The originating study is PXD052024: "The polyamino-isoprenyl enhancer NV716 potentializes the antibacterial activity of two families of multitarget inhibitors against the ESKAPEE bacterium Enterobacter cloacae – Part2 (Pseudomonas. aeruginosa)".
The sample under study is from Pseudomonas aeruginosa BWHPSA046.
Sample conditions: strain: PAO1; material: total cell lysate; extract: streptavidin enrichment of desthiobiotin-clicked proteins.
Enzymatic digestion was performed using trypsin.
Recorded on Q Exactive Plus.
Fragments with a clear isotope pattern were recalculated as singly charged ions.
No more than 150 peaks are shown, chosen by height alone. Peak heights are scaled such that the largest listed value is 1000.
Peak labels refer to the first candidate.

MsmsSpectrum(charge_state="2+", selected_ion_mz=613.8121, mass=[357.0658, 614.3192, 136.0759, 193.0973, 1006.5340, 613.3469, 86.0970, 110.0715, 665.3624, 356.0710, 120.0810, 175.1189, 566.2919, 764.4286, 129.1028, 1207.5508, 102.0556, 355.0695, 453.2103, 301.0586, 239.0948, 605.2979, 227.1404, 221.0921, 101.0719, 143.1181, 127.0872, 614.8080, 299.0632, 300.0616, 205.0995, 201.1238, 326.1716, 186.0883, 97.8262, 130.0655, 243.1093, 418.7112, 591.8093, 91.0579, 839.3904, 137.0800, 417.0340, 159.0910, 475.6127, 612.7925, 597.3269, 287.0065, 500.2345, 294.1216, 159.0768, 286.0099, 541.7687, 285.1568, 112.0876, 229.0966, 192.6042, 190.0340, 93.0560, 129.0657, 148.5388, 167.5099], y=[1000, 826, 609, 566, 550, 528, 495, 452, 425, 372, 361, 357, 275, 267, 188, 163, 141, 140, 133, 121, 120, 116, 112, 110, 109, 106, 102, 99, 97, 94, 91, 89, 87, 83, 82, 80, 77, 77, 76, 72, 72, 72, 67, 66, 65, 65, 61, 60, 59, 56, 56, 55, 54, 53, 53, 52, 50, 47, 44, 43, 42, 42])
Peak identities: 175.12 is y1 | 453.21 is y3 | 566.29 is y4 | 665.36 is y5 | 764.43 is y6 | 1006.53 is y9 | 221.09 is b2 | 193.10 is a2 | 605.30 is p-NH3++ | 186.09 is internal-GQ | 243.11 is internal-GGQ | 285.16 is internal-GQV | 86.10 is imm. L/I | 101.07 is imm. Q | 112.09 is imm. R-NH3 | 136.08 is imm. Y | 137.08 is imm. Y 13C
Match: GYGGQVVLYDR (prob. 0.99)
Theoretical neutral mass: 1225.6091 Da
Bonds covered: 6 of 10
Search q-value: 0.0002
Observed mass: 1225.610 Da